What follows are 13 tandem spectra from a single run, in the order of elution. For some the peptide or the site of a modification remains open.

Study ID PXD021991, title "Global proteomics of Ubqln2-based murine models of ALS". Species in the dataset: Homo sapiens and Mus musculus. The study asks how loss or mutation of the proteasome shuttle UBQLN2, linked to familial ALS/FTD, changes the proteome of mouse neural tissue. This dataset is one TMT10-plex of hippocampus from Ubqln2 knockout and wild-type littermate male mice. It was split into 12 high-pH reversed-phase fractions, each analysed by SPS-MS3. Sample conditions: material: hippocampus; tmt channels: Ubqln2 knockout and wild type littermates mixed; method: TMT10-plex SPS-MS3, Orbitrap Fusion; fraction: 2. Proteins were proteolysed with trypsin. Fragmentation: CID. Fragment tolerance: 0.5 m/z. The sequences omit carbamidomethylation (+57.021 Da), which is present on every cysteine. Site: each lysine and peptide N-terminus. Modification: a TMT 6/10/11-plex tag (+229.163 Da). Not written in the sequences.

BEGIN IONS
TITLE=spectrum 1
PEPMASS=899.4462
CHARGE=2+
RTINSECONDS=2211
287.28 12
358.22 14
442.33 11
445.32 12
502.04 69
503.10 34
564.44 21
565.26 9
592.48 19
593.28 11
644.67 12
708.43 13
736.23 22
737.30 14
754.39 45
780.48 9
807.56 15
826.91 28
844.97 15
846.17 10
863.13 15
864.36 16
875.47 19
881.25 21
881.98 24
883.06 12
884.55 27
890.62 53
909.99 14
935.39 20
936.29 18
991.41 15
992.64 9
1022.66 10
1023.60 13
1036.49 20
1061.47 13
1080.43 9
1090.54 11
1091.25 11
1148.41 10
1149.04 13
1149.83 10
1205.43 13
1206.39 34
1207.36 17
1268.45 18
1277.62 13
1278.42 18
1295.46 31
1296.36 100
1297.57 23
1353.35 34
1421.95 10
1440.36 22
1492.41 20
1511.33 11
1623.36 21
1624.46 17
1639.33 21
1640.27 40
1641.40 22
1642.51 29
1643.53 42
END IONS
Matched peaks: {"502.04": "y4", "1061.47": "y11", "1148.41": "y12 +S", "1205.43": "y13 +G", "287.28": "b1 +G", "358.22": "b2 +A", "445.32": "b3 +S", "736.23": "b6 +FGS", "864.36": "b8 +AG", "935.39": "b9 +A", "1295.46": "b13", "1277.62": "b13-H2O", "890.62": "precursor-NH3²⁺"}
Leading candidate: GASFGSAGASGSEPVMR isolated at M+1
Probability: 99%
Chemical formula: C72[13C]4H122N21[15N]O26S | Calculated monoisotopic mass: 1795.8726 Da | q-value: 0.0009

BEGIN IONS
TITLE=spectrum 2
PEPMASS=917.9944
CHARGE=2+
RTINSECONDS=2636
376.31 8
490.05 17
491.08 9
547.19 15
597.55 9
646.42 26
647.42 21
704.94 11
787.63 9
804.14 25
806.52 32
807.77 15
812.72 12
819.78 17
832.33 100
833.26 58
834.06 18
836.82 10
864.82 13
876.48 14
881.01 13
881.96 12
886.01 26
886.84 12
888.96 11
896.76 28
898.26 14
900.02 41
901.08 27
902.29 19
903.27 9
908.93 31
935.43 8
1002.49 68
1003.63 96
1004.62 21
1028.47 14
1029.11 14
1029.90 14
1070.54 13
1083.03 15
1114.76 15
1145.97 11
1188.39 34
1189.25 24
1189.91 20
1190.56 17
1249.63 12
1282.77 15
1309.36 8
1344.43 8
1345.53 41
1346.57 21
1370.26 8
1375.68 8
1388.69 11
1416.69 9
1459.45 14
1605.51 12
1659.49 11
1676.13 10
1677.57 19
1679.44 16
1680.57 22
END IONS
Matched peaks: {"376.31": "y1 +K", "806.52": "y7", "1002.49": "y9 +PV", "1188.39": "y11 +GE", "1344.43": "y13 +GV", "490.05": "b2 +ME", "547.19": "b3 +G", "646.42": "b4 +V", "832.33": "b6 +GE", "1028.47": "b8 +PV", "833.26": "b6 M+1", "1189.25": "y11 M+1"}
Leading candidate: MEGVGEPVGGGTSAK isolated at M+1
Probability: 55%

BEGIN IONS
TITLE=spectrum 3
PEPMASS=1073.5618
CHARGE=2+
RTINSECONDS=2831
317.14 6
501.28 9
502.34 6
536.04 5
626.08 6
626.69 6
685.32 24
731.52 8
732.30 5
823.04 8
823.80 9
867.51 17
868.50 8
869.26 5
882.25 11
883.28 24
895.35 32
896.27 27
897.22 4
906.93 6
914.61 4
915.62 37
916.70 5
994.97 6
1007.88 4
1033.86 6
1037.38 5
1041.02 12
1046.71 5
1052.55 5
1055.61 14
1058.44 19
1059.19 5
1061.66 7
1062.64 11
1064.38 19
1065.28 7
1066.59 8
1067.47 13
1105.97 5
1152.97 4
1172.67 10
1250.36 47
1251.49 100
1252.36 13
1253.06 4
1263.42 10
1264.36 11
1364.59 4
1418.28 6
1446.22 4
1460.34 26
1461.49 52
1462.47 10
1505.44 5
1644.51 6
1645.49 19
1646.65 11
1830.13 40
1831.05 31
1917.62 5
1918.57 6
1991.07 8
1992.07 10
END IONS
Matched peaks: {"882.25": "y10", "1250.36": "y14", "1460.34": "y16 +PL", "1644.51": "y18 +PS", "823.04": "y18²⁺", "317.14": "b1 +S", "501.28": "b3 +PS", "685.32": "b5 +PS", "895.35": "b7 +PL", "1263.42": "b11", "867.51": "a7"}
Leading candidate: SPSPSPLPSPSPGSGPSAGPR isolated at M+1
Probability: 60%

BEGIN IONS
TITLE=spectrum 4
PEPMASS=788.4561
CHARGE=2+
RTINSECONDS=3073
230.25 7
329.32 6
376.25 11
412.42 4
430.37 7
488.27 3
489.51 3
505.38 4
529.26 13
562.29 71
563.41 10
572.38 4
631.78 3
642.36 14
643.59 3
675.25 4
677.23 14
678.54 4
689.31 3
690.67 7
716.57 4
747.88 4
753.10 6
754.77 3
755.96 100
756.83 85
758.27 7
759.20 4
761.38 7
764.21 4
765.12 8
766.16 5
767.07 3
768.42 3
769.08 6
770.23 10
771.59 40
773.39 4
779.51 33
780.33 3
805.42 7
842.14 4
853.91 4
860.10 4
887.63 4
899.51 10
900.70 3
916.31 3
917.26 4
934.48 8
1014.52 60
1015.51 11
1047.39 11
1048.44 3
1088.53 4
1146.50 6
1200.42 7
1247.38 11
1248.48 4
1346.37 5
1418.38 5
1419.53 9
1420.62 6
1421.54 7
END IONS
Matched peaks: {"376.25": "y1 +K", "505.38": "y2 +E", "562.29": "y3 +G", "677.23": "y4 +N(+0.98)", "805.42": "y5 +Q", "934.48": "y6 +E", "1047.39": "y7 +L", "1146.50": "y8 +V", "329.32": "b1 +V", "430.37": "b2 +T", "529.26": "b3 +V", "642.36": "b4 +L", "771.59": "b5 +E", "899.51": "b6 +Q", "1014.52": "b7 +N(+0.98)", "488.27": "y2-NH3", "779.51": "precursor-H2O²⁺", "563.41": "y3 M+1", "900.70": "b6 M+1", "1015.51": "b7 M+1", "1048.44": "y7 M+1"}
Leading candidate: VTVLEQN(+0.98)GEK
Probability: 99%
Chemical formula: C63[13C]8H120N14[15N]2O23 | Calculated monoisotopic mass: 1574.8921 Da | Precursor mass error: +3.5 ppm | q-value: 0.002

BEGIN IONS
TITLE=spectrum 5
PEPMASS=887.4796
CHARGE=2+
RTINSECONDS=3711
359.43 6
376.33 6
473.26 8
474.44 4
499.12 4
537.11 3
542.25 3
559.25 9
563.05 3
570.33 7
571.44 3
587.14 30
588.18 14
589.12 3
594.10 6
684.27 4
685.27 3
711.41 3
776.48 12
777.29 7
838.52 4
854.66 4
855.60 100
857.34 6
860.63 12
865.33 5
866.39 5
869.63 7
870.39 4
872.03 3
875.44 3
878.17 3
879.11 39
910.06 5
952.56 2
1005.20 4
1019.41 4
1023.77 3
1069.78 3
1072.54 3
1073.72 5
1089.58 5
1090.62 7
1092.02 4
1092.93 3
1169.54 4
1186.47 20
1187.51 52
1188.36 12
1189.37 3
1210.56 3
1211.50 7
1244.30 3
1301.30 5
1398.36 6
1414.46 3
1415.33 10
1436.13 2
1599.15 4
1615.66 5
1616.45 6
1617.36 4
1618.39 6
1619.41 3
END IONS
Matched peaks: {"1089.58": "y11", "1186.47": "y12 +P", "473.26": "b2 +EN", "587.14": "b3 +N", "838.52": "b6 +PPG", "499.12": "y5-H2O", "1169.54": "y12-NH3", "559.25": "a3"}
Leading candidate: ENNPPGAYLATVAAR isolated at M+1
Probability: 99%
Chemical formula: C75[13C]4H126N21[15N]O24 | Calculated monoisotopic mass: 1771.9420 Da | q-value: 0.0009

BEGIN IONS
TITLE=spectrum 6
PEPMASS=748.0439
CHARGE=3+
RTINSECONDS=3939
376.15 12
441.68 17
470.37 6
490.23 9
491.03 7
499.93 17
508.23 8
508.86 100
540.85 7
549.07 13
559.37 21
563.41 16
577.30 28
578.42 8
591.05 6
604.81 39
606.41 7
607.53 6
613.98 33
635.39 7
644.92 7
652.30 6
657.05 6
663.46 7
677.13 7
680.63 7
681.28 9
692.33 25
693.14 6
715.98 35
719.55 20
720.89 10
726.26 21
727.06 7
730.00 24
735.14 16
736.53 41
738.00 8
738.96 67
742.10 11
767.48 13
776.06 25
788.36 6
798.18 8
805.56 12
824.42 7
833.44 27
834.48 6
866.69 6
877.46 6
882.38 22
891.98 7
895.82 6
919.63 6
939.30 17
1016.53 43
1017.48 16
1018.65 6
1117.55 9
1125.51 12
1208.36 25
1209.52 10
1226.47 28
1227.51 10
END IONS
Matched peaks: {"376.15": "y1 +K", "490.23": "y2 +N", "577.30": "y3 +S", "692.33": "y4 +D", "805.56": "y5 +L", "1016.53": "y7 +PN", "508.86": "y7²⁺", "1117.55": "y8 +T", "559.37": "y8²⁺", "681.28": "y10²⁺ +GW", "882.38": "b6", "441.68": "b6²⁺", "939.30": "b7 +G", "470.37": "b7²⁺", "1125.51": "b8 +W", "563.41": "b8²⁺", "1226.47": "b9 +T", "613.98": "b9²⁺", "719.55": "b11²⁺ +PN", "776.06": "b12²⁺ +L", "833.44": "b13²⁺ +D", "788.36": "y5-NH3", "604.81": "b9-H2O²⁺", "824.42": "b13-H2O²⁺", "767.48": "b5 or b12-NH3²⁺", "742.10": "precursor-H2O³⁺", "578.42": "y3 M+1", "693.14": "y4 M+1", "1017.48": "y7 M+1", "1227.51": "b9 M+1"}
Leading candidate: LHGDDN(+0.98)GWTPNLDSNK
Probability: 95%
Chemical formula: C91[13C]8H150N24[15N]2O33 | Calculated monoisotopic mass: 2241.1068 Da | Precursor mass error: +1.4 ppm | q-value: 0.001

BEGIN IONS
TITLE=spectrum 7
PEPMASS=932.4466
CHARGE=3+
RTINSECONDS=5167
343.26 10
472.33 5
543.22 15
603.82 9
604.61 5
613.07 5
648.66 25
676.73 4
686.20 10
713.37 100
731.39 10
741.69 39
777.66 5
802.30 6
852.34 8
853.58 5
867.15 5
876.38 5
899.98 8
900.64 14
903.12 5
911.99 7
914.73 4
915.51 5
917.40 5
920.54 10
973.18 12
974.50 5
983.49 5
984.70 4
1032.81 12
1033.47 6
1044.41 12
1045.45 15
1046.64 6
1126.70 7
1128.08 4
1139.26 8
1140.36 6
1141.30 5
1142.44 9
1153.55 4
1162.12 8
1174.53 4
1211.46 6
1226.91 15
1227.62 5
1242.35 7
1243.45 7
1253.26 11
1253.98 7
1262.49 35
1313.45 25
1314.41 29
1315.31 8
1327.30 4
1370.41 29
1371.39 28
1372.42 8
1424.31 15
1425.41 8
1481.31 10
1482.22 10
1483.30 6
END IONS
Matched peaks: {"343.26": "y3 +APR", "543.22": "y5 +AE", "731.39": "y7 +GM", "973.18": "y11", "1044.41": "y12 +A", "1327.30": "y15 +PGE", "1424.31": "y16 +P", "1481.31": "y17 +G", "741.69": "y17²⁺", "852.34": "b5", "983.49": "b6 +M", "1242.35": "b9 +GTT", "1313.45": "b10 +A", "1370.41": "b11 +G", "1032.81": "b20²⁺", "1162.12": "b23²⁺ +GMA", "1226.91": "b24²⁺ +E", "1262.49": "b25²⁺ +A", "1243.45": "b9 M+1", "1371.39": "b11 M+1", "1425.41": "y16 M+1", "1482.22": "y17 M+1"}
Leading candidate: SM(+15.99)FLQMGTTAGPPGEAGGGAGMAEAPR isolated at M+1
Probability: 80%
Could also be: SMFLQM(+15.99)GTTAGPPGEAGGGAGMAEAPR isolated at M+1, 15%

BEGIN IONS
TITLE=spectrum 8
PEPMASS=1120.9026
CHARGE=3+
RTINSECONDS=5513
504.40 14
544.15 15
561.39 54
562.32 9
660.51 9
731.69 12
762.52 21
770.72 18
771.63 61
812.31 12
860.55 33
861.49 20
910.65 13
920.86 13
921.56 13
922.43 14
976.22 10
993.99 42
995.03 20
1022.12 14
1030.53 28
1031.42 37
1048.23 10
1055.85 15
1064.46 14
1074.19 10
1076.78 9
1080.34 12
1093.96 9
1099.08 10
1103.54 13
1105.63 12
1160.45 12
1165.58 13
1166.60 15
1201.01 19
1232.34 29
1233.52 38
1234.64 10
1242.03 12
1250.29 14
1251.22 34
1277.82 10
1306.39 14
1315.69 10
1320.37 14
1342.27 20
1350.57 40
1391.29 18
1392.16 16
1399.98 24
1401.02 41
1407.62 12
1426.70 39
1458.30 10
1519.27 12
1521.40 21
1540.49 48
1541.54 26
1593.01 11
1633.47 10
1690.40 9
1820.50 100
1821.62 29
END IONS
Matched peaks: {"504.40": "y2 +QK", "561.39": "y3 +G", "860.55": "y6 +EAV", "1030.53": "y8 +AV", "1540.49": "y13", "920.86": "y16²⁺ +NGE", "1064.46": "y19²⁺ +SSL", "812.31": "b5", "1232.34": "b9", "910.65": "b15²⁺", "1165.58": "b20²⁺", "1201.01": "b21²⁺ +A", "1350.57": "b24²⁺ +VEA", "1399.98": "b25²⁺ +V", "1426.70": "y12-NH3", "1391.29": "b25-H2O²⁺", "660.51": "y4 or b10²⁺", "562.32": "y3 M+1", "861.49": "y6 M+1", "1541.54": "y13 M+1"}
Leading candidate: TAYSCYGTVSSLNGEPEQGVAVEAVGQK isolated at M+1
Probability: 90%
Chemical formula: C139[13C]8H233N35[15N]2O50S | Calculated monoisotopic mass: 3358.6757 Da | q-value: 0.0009

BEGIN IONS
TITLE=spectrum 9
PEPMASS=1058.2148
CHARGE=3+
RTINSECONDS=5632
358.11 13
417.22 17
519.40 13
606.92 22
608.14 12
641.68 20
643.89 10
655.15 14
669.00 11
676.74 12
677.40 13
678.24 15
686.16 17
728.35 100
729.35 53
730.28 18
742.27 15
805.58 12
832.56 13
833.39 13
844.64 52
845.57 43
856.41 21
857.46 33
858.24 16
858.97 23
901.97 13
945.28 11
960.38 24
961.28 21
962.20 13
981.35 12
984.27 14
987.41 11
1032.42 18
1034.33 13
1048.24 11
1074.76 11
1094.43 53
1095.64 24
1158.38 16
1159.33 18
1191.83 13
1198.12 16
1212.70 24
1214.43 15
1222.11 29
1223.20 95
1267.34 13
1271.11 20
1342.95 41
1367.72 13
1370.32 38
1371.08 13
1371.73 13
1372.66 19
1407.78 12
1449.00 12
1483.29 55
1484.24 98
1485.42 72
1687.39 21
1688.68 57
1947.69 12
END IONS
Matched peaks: {"417.22": "y3 +NQR", "728.35": "y6 +PLT", "856.41": "y7 +Q", "984.27": "y8 +Q", "844.64": "y14²⁺", "358.11": "b1 +Q", "655.15": "b4 +PSI", "742.27": "b5 +S", "857.46": "b6 +D", "1212.70": "b9 +QQV", "606.92": "b9²⁺", "1094.43": "b18²⁺", "1158.38": "b19²⁺ +Q", "1222.11": "b20²⁺ +Q", "1271.11": "b21²⁺ +P", "729.35": "y6 M+1"}
Leading candidate: QPSISDQQVSALPYSDQIQQPLTNQR isolated at M+2
Probability: 85%
Chemical formula: C133[13C]4H221N38[15N]O47 | Calculated monoisotopic mass: 3169.6207 Da | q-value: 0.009

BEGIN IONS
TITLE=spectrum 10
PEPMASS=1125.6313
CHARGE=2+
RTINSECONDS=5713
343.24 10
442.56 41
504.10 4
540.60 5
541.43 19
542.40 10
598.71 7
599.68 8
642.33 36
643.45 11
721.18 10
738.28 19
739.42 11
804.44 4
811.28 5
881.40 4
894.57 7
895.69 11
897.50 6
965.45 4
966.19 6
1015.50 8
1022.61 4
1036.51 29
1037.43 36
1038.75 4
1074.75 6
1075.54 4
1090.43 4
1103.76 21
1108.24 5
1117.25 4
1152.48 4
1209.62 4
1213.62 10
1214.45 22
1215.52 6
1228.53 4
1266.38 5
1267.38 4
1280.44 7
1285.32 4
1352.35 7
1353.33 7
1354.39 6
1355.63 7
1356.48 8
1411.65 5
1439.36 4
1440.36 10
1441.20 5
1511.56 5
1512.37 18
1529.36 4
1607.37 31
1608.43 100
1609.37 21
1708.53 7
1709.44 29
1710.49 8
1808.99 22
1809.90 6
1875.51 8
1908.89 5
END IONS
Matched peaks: {"504.10": "y2 +QK", "738.28": "y4 +SF", "894.57": "y6 +GV", "965.45": "y7 +A", "1036.51": "y8 +A", "1607.37": "y15", "804.44": "y15²⁺", "343.24": "b1 +L", "442.56": "b2 +V", "541.43": "b3 +V", "642.33": "b4 +T", "897.50": "b7 +PAS", "1213.62": "b11", "1355.63": "b13 +AA", "895.69": "y17-H2O²⁺", "721.18": "b5-H2O or y4-NH3", "643.45": "b4 M+1"}
Leading candidate: LVVTPASSGGDAAGVSFQK isolated at M+1
Probability: 99%
Chemical formula: C94[13C]8H167N23[15N]2O31 | Calculated monoisotopic mass: 2248.2469 Da | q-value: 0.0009

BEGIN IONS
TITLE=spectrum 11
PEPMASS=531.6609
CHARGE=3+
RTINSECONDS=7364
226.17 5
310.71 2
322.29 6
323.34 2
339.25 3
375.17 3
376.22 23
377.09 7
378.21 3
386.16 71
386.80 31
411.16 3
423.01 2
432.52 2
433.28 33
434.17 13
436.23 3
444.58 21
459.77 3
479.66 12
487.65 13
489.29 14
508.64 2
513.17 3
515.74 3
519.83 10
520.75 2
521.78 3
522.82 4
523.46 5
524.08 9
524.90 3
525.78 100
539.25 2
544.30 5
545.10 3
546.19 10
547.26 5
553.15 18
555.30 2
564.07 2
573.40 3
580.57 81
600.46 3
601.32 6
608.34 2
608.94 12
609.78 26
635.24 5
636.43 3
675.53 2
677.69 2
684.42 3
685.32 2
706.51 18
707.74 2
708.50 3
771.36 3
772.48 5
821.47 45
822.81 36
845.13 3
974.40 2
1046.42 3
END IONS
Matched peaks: {"376.22": "y1 +K", "433.28": "y2 +G", "546.19": "y3 +L", "771.36": "y5 +PQ", "708.50": "b4", "821.47": "b5 +I", "459.77": "b6²⁺ +P", "1046.42": "b7 +Q", "580.57": "b8²⁺ +L", "608.94": "b9²⁺ +G", "386.16": "y5²⁺ or a2", "524.08": "b7²⁺ or y7²⁺", "377.09": "y1 M+1", "434.17": "y2 M+1", "547.26": "y3 M+1"}
Leading candidate: ALMYIPQLGK isolated at M+1
Probability: 99%
Chemical formula: C69[13C]8H128N14[15N]2O17S | Calculated monoisotopic mass: 1590.9573 Da | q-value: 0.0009

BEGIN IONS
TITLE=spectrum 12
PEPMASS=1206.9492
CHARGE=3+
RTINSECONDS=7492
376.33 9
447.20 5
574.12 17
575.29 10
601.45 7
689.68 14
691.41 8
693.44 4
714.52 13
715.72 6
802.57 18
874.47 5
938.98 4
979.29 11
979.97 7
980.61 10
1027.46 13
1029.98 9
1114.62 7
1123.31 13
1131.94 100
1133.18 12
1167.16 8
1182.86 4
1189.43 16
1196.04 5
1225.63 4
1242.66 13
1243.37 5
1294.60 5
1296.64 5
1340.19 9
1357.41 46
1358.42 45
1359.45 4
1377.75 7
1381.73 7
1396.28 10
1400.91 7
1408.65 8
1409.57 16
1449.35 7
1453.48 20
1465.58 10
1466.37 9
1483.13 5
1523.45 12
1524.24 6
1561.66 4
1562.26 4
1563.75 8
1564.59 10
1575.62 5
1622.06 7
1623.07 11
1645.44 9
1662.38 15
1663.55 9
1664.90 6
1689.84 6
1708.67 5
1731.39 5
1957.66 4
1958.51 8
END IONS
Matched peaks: {"376.33": "y1 +K", "689.68": "y4 +DVV", "802.57": "y5 +I", "1182.86": "y8 +ENH", "1381.73": "y10 +AQ", "691.41": "y10²⁺", "979.29": "y15²⁺", "1029.98": "y16²⁺ +T", "1131.94": "y18²⁺ +GF", "1189.43": "y19²⁺ +N(+0.98)", "1296.64": "y21²⁺ +SQ", "1396.28": "y23²⁺ +AQ", "1453.48": "y24²⁺ +N", "601.45": "b4", "714.52": "b5 +I", "1027.46": "b8 +NAQ", "1114.62": "b9 +S", "1242.66": "b10 +Q", "1357.41": "b11 +N(+0.98)", "1561.66": "b13 +GF", "1409.57": "b24²⁺", "1465.58": "b25²⁺ +I", "1523.45": "b26²⁺ +D", "1225.63": "b10-NH3", "1563.75": "b27-H2O²⁺", "1358.42": "b11 M+1"}
Leading candidate: EGANINAQSQN(+0.98)GFTPLYMAAQENHIDVVK
Probability: 75%

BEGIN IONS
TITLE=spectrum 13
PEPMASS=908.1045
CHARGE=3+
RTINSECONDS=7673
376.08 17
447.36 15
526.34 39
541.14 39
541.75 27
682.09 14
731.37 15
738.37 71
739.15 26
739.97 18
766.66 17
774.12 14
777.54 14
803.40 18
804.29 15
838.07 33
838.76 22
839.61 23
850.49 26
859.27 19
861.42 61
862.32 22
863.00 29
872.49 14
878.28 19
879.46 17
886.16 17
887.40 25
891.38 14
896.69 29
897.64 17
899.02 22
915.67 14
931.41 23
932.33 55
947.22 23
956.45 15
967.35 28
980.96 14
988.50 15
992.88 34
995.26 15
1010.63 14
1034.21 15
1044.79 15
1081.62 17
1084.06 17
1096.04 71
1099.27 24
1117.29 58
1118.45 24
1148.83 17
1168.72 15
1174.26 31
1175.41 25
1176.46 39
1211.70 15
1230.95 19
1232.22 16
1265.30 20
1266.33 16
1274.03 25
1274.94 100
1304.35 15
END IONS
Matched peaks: {"376.08": "y4", "447.36": "y5 +A", "861.42": "y10", "932.33": "y11 +A", "992.88": "y21²⁺", "526.34": "b4", "738.37": "b6 +PD", "1117.29": "b11", "774.12": "b14²⁺ +WGW", "1274.03": "b26²⁺", "862.32": "y10 M+1"}
Leading candidate: APGAPDPAPGGWGWGWAGGGGWAGGSR isolated at M+1
Probability: 90%
Chemical formula: C122[13C]4H170N35[15N]O33 | Calculated monoisotopic mass: 2720.2836 Da | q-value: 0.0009